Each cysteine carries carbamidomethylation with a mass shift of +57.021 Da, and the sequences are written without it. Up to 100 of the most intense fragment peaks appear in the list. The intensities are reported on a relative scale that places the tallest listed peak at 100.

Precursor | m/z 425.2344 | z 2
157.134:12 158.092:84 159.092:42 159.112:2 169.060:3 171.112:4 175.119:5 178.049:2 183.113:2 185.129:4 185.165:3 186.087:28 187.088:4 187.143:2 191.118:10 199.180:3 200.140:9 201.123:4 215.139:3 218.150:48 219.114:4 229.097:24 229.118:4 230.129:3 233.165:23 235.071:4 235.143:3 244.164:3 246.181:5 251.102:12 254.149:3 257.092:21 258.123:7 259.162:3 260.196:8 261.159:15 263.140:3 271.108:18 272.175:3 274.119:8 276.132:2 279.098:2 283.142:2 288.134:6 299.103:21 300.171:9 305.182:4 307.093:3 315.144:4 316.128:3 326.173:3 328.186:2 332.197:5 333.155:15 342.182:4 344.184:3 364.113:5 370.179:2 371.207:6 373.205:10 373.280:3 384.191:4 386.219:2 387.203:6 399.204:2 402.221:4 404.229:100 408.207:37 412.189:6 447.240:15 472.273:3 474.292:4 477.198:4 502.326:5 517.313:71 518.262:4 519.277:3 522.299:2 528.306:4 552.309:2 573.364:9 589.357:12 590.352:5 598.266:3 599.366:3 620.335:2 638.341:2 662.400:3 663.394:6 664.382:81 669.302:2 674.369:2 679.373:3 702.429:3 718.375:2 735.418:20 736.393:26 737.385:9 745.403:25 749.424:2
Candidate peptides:
1. NAFIWAK, probability 99%
Molecular formula: C42H60N10O9
Source protein: Glycine cleavage system H protein 5 (gcvH5, O66720)
Position in protein: 22-28
Organism: Aquifex aeolicus
Residues the ladder does not order: A6-K7
Peak annotations: 218.150 [y2]; 404.229 [y3]; 517.313 [y4]; 259.162 [y4²⁺]; 664.382 [y5]; 735.418 [y6]; 186.087 [b2]; 333.155 [b3]; 200.140 [y2-H2O]; 201.123 [y2-NH3]; 386.219 [y3-H2O]; 387.203 [y3-NH3]; 169.060 [b2-NH3]; 315.144 [b3-H2O]; 316.128 [b3-NH3]; 158.092 [a2]; 191.118 [internal AF-CO]; 219.114 [internal AF]; 230.129 [internal WA-CO]; 233.165 [internal FI-CO]; 258.123 [internal WA]; 261.159 [internal FI]; 272.175 [internal IW-CO]; 300.171 [internal IW]; 332.197 [internal AFI]; 371.207 [internal IWA]; 447.240 [internal FIW]; 159.092 [imm(W)]; 187.088 [b2 M+1]

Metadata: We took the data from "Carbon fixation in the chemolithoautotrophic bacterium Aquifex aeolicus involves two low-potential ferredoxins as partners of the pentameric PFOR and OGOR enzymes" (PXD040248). Source organism: Aquifex aeolicus. Peptides were generated by digestion with trypsin. The peptide ions were fragmented by HCD; the mass spectrometer was Q Exactive.